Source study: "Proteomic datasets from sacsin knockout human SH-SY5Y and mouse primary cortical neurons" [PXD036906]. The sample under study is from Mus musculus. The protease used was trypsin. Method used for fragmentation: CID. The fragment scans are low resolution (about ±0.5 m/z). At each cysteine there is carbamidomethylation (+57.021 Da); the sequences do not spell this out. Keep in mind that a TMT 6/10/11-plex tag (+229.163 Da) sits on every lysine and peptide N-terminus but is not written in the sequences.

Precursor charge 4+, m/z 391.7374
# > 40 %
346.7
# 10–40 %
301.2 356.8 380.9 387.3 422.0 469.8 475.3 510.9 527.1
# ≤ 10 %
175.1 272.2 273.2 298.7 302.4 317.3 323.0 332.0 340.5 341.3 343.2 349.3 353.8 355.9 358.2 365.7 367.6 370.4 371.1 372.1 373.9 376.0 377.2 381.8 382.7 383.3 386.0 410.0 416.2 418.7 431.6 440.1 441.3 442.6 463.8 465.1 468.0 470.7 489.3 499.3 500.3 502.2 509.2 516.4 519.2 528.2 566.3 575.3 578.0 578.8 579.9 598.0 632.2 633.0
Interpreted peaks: 175.1 is y1, 272.2 is y2, 346.7 is y9+++, 422.0 is y11+++, 301.2 is b1, 527.1 is b3, 387.3 is parent-H2O++++, 528.2 is b3 isotope
Match: APEALRPTARPR [good]
Modified residues: only the fixed ones | Elemental formula: C65[13C]4H119N22[15N]O18 | Mass error: -0.2 ppm | Bond coverage: 4 of 11 | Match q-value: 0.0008 | Taxon: Mus musculus | Precursor neutral mass: 1562.920 Da | Stretches of unproven order: P2-E3, A4-R10